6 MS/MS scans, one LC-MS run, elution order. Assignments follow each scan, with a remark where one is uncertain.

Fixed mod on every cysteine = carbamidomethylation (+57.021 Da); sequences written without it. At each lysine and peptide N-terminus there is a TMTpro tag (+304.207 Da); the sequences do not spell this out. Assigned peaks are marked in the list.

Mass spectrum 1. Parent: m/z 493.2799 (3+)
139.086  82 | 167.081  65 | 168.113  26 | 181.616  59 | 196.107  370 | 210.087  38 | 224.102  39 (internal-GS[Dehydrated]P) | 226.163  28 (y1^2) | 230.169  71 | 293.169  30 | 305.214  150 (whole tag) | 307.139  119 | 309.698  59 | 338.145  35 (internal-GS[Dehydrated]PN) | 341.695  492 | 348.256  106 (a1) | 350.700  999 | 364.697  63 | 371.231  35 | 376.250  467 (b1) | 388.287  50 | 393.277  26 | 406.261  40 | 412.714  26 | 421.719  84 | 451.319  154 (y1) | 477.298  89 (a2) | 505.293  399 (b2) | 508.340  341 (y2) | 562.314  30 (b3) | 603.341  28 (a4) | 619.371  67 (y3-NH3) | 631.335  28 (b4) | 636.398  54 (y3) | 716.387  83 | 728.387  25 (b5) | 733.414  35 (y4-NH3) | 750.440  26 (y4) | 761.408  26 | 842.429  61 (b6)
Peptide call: AEGS[Dehydrated]PNQGK [high]
Error: -0.2 ppm
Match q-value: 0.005

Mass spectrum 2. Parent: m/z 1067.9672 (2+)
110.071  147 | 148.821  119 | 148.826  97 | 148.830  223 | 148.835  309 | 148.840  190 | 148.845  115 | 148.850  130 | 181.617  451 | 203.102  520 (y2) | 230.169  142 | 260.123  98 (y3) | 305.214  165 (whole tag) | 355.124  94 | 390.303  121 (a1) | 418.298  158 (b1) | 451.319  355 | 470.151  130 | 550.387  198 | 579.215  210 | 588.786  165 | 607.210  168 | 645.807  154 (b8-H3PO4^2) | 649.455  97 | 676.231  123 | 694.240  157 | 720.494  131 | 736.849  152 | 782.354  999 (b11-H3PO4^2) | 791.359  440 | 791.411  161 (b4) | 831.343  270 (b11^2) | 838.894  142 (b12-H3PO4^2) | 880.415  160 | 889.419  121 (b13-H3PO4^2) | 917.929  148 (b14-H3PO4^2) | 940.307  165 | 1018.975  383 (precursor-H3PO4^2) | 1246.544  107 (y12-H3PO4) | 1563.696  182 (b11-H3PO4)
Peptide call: IEEDRCS[Phospho]NSADITGPS [high]
Error: -0.6 ppm
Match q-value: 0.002

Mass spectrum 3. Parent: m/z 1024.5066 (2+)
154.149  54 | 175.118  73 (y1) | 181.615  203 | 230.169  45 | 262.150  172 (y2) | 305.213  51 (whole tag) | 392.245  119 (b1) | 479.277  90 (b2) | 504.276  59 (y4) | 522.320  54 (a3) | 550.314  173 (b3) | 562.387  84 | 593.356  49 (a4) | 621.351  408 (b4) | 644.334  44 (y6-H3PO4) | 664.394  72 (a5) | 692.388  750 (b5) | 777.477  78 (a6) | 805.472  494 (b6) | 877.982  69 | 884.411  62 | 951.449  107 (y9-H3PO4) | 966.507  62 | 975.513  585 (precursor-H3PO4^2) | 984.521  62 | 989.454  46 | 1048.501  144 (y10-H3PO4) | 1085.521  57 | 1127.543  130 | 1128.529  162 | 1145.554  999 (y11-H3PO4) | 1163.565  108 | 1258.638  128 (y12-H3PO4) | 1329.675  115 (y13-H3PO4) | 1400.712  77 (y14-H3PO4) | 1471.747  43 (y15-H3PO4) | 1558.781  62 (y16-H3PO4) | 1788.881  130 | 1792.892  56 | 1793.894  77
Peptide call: SSAAALPPGSYAS[Phospho]LESR [high] / SSAAALPPGS[Phospho]YASLESR [very low]
The fragments leave the site open.
Error: +1.9 ppm

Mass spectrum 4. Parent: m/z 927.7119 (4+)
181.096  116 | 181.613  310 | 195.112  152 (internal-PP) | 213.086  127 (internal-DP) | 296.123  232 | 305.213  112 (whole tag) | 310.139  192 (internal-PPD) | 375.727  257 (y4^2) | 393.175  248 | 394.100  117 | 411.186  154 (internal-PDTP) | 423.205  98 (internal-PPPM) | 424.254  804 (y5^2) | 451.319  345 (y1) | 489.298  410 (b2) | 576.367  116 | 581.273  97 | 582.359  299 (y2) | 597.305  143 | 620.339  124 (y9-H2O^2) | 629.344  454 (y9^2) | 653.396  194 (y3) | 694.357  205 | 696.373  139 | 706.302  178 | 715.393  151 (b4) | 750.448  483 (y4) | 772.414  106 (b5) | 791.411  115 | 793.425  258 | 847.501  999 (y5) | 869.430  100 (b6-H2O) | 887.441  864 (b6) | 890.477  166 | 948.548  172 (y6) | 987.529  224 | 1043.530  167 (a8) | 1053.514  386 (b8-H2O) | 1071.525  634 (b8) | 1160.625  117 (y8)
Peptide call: PSPEGDPSPPPPPMS[Phospho]ALVPDTPPDTPPAMK [low] / PSPEGDPSPPPPPMSALVPDT[Phospho]PPDTPPAMK [very low] / PSPEGDPS[Phospho]PPPPPMSALVPDTPPDTPPAMK [very low]
The fragments leave the site open.

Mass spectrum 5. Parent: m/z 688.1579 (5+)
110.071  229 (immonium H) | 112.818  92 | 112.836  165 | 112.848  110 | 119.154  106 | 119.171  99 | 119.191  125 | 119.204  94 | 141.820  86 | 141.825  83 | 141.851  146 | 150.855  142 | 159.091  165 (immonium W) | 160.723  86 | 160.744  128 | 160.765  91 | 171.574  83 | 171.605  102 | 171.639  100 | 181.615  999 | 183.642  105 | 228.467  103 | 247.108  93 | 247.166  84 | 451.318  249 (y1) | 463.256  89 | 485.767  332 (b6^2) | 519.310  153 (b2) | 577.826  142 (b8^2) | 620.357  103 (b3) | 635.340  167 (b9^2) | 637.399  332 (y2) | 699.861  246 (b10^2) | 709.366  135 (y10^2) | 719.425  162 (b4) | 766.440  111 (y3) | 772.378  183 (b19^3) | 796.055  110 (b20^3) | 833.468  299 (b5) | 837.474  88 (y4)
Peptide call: VDTVNHLADELINSGHSDAATIAEWK and a sodium ion in place of a proton (+21.982 Da), position not fixed by the fragments [high]

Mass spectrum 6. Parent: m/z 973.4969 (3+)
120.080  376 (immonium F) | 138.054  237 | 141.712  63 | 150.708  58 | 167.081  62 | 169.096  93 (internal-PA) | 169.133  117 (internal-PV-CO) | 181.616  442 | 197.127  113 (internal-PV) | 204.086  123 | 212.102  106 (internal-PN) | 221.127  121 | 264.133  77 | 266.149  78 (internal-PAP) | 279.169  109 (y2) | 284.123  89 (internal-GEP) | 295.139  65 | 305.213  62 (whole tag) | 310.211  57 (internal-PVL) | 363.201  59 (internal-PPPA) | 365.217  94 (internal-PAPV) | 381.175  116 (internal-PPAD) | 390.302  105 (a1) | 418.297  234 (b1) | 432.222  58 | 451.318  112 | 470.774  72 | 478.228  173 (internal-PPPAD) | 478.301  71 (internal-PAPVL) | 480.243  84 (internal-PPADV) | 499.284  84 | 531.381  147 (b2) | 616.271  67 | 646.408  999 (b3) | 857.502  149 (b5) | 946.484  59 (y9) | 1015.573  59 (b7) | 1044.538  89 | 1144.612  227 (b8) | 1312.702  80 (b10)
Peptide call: ILDPNTGEPAPVLSS[Phospho]PPPADVSTFL [moderate] / ILDPNTGEPAPVLS[Phospho]SPPPADVSTFL [very low]
The fragments leave the site open.

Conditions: The sample material stems from Homo sapiens. Recorded for this sample: strain: RPE1; material: cells; tmt mix: wild type and Cdh1 mutant, barasertib and untreated. The protein sample was treated with trypsin for digestion. These are HCD spectra acquired on Orbitrap Eclipse.